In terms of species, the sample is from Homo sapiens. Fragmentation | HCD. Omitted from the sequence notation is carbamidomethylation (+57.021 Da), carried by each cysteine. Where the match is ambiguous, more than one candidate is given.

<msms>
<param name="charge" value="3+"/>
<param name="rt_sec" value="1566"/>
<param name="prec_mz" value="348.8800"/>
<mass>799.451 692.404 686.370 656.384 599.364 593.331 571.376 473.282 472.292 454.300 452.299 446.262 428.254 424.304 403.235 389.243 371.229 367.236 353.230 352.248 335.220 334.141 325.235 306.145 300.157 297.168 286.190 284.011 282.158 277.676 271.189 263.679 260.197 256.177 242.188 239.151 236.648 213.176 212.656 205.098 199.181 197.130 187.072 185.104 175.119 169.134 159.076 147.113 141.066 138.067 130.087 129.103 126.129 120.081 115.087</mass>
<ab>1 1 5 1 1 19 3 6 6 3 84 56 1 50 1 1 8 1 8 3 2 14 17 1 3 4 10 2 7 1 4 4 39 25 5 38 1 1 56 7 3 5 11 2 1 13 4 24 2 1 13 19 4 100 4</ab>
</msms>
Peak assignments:
ion	m/z
y1 +K	147.113
y2 +L	260.197
y3 +E	389.243
y4 +G	446.262
y5 +F	593.331
y5 2+	297.168
y6 +V	692.404
y8 2+ +RP	473.282
b2 +VR	256.177
b3 +P	353.230
b4 +V	452.299
b5 +F	599.364
b6 +G	656.384
y1-H2O	129.103
y1-NH3	130.087
y2-H2O	242.188
y3-H2O	371.229
y4-H2O	428.254
b2-NH3	239.151
b3-H2O	335.220
a3	325.235
a4	424.304
a5	571.376
int GE-CO	159.076
int PV-CO	169.134
int GE	187.072
int PV	197.130
int FG	205.098
int GEL	300.157
int FGE	334.141
imm(F)	120.081
Proposed sequence: VRPVFGELK
Probability correct: 99%
Modifications: none
Elemental formula: C49H81N13O12
Theoretical neutral mass: 1043.6128 Da
Backbone bonds with an ion: 8 of 8
Protein: Serine/threonine-protein kinase 25 (STK25, O00506)
Residues: 362-370
Organism: Homo sapiens
Neutral mass: 1043.618 Da
Residues the ladder does not order: none